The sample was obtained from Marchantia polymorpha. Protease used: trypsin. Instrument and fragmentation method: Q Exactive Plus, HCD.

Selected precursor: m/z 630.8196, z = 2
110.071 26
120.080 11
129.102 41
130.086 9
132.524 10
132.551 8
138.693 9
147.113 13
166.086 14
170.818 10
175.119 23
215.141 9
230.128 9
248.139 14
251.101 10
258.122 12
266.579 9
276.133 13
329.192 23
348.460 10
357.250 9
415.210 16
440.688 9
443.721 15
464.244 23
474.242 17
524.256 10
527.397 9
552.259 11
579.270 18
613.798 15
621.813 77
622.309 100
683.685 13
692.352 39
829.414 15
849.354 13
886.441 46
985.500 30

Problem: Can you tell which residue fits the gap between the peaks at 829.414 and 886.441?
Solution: The peaks are 57.027 apart, matching glycine (G) with residue mass 57.021.

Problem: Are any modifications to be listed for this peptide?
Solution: The answer is no.

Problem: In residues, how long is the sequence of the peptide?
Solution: A total of 11 residues.

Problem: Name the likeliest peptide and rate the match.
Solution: QFVGHIDSTTR, 0.99

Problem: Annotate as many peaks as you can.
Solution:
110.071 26 Imm-H
120.080 11 Imm-F
129.102 41 n/a
130.086 9 n/a
132.524 10 n/a
132.551 8 n/a
138.693 9 n/a
147.113 13 n/a
166.086 14 n/a
170.818 10 n/a
175.119 23 y1
215.141 9 n/a
230.128 9 n/a
248.139 14 a2
251.101 10 n/a
258.122 12 b2-H2O
266.579 9 n/a
276.133 13 b2
329.192 23 n/a
348.460 10 n/a
357.250 9 n/a
415.210 16 y7²⁺
440.688 9 n/a
443.721 15 y8²⁺
464.244 23 y4
474.242 17 n/a
524.256 10 n/a
527.397 9 n/a
552.259 11 b5-NH3
579.270 18 y5
613.798 15 n/a
621.813 77 p-H2O²⁺
622.309 100 p-NH3²⁺
683.685 13 n/a
692.352 39 y6
829.414 15 y7
849.354 13 n/a
886.441 46 y8
985.500 30 y9

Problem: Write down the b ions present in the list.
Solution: b2.

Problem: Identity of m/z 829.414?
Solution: The peak at m/z 829.414 comes from y7, that is, the last 7 residues (HIDSTTR), charge 1+.

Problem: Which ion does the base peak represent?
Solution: At m/z 622.309: p-NH3²⁺, corresponding to the whole peptide after loss of ammonia.

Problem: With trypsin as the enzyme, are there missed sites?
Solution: Zero missed sites.